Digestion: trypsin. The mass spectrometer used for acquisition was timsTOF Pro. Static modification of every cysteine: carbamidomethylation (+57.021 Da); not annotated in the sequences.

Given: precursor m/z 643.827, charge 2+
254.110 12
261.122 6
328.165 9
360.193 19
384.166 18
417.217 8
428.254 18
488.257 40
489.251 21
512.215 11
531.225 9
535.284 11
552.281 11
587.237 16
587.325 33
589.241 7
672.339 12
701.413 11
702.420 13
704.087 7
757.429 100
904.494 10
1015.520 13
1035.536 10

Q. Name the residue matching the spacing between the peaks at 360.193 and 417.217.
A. The residue matching the gap of 57.024 is glycine (G), residue mass 57.021.

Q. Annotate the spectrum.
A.
757.429 y8
488.257 y5
587.325 y6
360.193 y3
587.237 b6
1015.520 y10-H2O
254.110 b3
512.215 b5-H2O
904.494 y9
417.217 y4

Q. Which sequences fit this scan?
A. [Gln->pyro-Glu]-QAAEFGIVAGGQR (99%)

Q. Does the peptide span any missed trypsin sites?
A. Missed cleavages: none.

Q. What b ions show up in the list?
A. b3 and b6.

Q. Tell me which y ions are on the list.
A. y3, y4, y5, y6, y8 and y9.

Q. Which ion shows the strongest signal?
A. m/z 757.429 represents y8, namely the last 8 residues (GIVAGGQR), charge 1+.